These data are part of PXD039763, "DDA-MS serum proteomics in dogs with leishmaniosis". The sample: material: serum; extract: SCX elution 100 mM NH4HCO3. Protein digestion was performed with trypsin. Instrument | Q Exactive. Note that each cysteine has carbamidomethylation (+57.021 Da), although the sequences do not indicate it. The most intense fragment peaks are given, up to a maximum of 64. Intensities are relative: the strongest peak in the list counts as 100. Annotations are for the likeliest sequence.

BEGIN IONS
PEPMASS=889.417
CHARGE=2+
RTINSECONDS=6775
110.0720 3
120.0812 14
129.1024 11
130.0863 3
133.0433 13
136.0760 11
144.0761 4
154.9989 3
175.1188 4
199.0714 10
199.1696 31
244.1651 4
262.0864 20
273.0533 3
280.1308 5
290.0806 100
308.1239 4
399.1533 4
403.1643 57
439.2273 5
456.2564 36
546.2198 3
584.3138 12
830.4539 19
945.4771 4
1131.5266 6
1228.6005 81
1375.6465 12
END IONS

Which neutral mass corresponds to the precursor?
It comes to 1776.819 Da, via (m/z − 1.00728) × 2.

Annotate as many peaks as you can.
175.1188 (y1 +R), 456.2564 (y4 +PPS), 584.3138 (y5 +Q), 830.4539 (y7 +FV), 945.4771 (y8 +D), 1228.6005 (y11 +PGE), 290.0806 (b2 +CE), 403.1643 (b3 +L), 439.2273 (y4-NH3), 133.0433 (a1), 262.0864 (a2), 399.1533 (internal PGED), 546.2198 (internal PGEDF), 120.0812 (imm F)

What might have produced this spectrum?
#1 CELFPGEDFVQPPSR | 0.99

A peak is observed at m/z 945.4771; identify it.
For m/z 945.4771, the assignment is y8: the last 8 residues (DFVQPPSR), charge 1+.

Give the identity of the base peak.
The signal at m/z 290.0806 is annotated b2: the first 2 residues (CE), charge 1+.

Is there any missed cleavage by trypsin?
No missed cleavages.

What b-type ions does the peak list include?
b2 and b3.